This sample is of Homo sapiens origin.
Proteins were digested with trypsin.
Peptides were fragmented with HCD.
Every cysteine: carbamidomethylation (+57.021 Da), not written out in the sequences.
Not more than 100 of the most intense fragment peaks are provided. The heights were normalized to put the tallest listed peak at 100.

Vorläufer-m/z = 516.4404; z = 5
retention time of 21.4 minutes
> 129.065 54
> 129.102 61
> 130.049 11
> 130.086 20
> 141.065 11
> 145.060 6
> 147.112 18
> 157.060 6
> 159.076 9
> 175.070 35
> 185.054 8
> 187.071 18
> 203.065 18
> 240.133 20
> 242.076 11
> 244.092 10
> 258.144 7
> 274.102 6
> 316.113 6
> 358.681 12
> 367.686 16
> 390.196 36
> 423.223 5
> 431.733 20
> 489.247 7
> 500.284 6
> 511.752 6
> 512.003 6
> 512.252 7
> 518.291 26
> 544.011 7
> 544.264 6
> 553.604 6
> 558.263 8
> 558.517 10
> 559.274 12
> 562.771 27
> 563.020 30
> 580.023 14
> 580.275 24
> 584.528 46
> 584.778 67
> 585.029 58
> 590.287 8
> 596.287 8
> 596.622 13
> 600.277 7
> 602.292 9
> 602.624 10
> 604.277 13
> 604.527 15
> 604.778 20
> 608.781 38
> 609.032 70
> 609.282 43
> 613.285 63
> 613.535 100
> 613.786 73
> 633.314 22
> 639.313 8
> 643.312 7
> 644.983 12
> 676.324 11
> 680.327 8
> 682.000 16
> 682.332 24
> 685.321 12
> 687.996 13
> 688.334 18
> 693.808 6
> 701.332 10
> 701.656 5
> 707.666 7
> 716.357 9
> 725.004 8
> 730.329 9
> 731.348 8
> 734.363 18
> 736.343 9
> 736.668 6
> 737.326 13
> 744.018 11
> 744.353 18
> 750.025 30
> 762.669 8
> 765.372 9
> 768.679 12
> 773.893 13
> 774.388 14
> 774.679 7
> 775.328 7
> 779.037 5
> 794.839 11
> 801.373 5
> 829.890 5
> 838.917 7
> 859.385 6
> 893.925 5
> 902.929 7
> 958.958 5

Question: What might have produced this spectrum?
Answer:
1. GADSGEEKEEGINREDKTDKGGEK, 99%

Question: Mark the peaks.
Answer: 129.07 b(2); 129.10 y(1)-H2O; 130.09 y(1)-NH3; 147.11 y(1); 244.09 b(3); 258.14 y(2)-H2O; 274.10 int. ADS; 316.11 int. GEE; 358.68 y(7)-H2O++; 367.69 y(7)++; 390.20 y(4); 423.22 y(8)-NH3++; 431.73 y(8)++; 489.25 y(9)++; 500.28 y(5)-H2O; 518.29 y(5); 559.27 y(15)+++; 602.29 y(16)+++; 602.62 y(16)+++ iso1; 633.31 y(6); 644.98 y(17)+++; 680.33 y(12)-NH3++; 688.00 y(18)+++; 688.33 y(18)+++ iso1; 716.36 y(7)-H2O; 730.33 b(20)+++; 734.36 y(7); 750.03 y(20)+++; 765.37 y(14)-NH3++; 773.89 y(14)++; 774.39 y(14)++ iso1; 779.04 y(21)+++; 829.89 y(15)-NH3++; 893.93 y(16)-H2O++; 902.93 y(16)++

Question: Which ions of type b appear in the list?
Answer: b2, b3 and b20.

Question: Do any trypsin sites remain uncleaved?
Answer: The count is 4, after K8, R14, K17 and K20.

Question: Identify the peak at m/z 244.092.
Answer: m/z 244.092, ion b(3), the first 3 residues (GAD), charge 1+.

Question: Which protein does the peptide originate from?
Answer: Protein PBDC1 (PBDC1, Q9BVG4), residues 194 to 217.